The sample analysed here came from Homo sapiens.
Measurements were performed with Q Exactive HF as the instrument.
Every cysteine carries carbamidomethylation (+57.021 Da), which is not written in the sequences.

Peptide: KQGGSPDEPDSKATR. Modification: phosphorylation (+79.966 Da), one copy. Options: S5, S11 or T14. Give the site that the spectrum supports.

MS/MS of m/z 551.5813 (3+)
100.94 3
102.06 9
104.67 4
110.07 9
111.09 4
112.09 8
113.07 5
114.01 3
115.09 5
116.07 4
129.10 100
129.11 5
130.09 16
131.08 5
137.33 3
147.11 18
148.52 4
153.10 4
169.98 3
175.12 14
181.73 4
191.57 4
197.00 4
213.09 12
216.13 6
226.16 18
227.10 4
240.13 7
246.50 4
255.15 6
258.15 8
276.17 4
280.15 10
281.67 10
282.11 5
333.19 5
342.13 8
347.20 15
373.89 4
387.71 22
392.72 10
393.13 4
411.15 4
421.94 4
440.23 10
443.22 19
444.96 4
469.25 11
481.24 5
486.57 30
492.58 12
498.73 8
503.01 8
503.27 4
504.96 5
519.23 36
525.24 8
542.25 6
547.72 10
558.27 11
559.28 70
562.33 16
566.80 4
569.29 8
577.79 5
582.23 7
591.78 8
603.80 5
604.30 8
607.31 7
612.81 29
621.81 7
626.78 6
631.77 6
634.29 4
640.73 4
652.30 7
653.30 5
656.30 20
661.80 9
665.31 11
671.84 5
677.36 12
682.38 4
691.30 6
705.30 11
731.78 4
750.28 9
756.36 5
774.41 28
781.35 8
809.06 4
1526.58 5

Evidence: y7^2 at 387.71, y5 at 562.33 and y7 at 774.41. Fits S5. Does not fit S11. When tested against y7^2 at 387.71, y5 at 562.33 and y7 at 774.41, the placement at S5 holds and the placement at T14 does not. The site of modification is S5; the peptide is KQGGS[+79.9663]PDEPDSKATR.

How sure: 0.99
What each peak is: 102.06 -> imm. E | 112.09 -> imm. R-NH3 | 175.12 -> y1 | 240.13 -> b2-NH3 | 276.17 -> y2 | 281.67 -> y5^2 | 342.13 -> PDE internal | 347.20 -> y3 | 387.71 -> y7^2 | 440.23 -> b5-H3PO4 | 443.22 -> y8-H2O^2 | 558.27 -> y10^2 | 562.33 -> y5 | 652.30 -> b7-H3PO4 | 653.30 -> b7-H3PO4 M+1 | 677.36 -> y6 | 750.28 -> b7 | 774.41 -> y7 | 781.35 -> b8-H3PO4